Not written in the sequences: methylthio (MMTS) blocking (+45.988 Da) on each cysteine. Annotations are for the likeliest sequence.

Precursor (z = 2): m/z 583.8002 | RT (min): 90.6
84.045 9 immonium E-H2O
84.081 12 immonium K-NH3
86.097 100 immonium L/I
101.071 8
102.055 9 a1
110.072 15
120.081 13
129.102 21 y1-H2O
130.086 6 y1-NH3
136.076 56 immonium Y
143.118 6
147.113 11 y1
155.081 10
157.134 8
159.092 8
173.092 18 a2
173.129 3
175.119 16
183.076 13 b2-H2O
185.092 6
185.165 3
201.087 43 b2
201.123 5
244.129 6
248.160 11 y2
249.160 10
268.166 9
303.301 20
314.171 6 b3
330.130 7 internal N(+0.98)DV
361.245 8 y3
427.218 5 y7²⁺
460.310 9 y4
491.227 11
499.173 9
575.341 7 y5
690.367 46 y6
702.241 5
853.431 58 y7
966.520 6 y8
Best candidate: EAIYN(+0.98)DVLTK
Match confidence: very high
Modified residues: deamidation on N5 | Monoisotopic mass: 1165.5867 Da | Explained intensity: 73% | Protein match: Transcriptional regulator ATRX (Atrx, Q61687) | Residues: 2371-2380 | Species: Mus musculus | Neutral mass: 1165.586 Da | Order not fixed by the main ion series: E1-A2

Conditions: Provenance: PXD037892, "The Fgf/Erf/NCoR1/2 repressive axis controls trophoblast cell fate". Sample from Mus musculus. Sample details: strain: TSGFP trophoblast stem cell line; material: trophoblast stem cells; genotype: Tbl1x-3xFlag overexpression; treatment: PD0325901; dose: 3 µM; extract: anti-FLAG co-immunoprecipitation of nuclear extract, on-bead digest; method: Q Exactive HF. Proteolysis: trypsin. Fragmentation was done with HCD.